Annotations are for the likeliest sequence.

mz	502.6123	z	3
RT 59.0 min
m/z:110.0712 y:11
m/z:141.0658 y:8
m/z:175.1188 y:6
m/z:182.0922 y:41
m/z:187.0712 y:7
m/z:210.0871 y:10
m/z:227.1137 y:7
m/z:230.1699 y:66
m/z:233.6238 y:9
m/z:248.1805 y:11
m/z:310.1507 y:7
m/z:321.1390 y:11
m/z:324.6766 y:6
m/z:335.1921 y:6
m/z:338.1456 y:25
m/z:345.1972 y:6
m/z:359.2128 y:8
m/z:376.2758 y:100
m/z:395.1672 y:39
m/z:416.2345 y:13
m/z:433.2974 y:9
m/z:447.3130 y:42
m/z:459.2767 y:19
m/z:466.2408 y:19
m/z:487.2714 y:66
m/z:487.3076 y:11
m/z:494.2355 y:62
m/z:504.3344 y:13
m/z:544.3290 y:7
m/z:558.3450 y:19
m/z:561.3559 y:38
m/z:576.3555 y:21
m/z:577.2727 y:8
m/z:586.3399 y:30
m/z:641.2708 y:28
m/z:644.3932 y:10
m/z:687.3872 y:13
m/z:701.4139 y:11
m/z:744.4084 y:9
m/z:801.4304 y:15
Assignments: [(376.2758, "y1 +K(+229.16)"), (447.3130, "y2 +A"), (576.3555, "y3 +E"), (359.2128, "b1 +(+229.16)-E"), (416.2345, "b2 +G"), (487.2714, "b3 +A"), (586.3399, "b4 +V"), (687.3872, "b5 +T"), (744.4084, "b6 +G"), (801.4304, "b7 +G"), (558.3450, "y3-H2O"), (459.2767, "a3"), (187.0712, "internal GE"), (230.1699, "tag ion")]
Best candidate: (+229.16)-EGAVTGGEEAK(+229.16) 0.99
Modifications: a TMT 6/10/11-plex tag on the N-terminus and a TMT 6/10/11-plex tag on K11
Formula: C58[13C]8H110N14[15N]2O23
Calculated monoisotopic mass: 1504.8139 Da
Bonds covered: 10 of 10
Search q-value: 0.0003
Source protein: Down syndrome cell adhesion molecule (CHD2, A0A0B8RW01)
Position in protein: 1328-1338
Species: Sus scrofa
Measured neutral mass: 1504.815 Da
Stretches of unproven order: none

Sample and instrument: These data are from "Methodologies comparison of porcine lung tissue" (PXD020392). Species of origin: Sus scrofa domesticus. Sample details: material: lung tissue; tmt mix: control and hydrogen sulfide inhalation lung samples; fraction: fraction 4. Digestion was done with trypsin. The mass spectrometer used was Orbitrap Fusion Lumos, with HCD as the fragmentation method.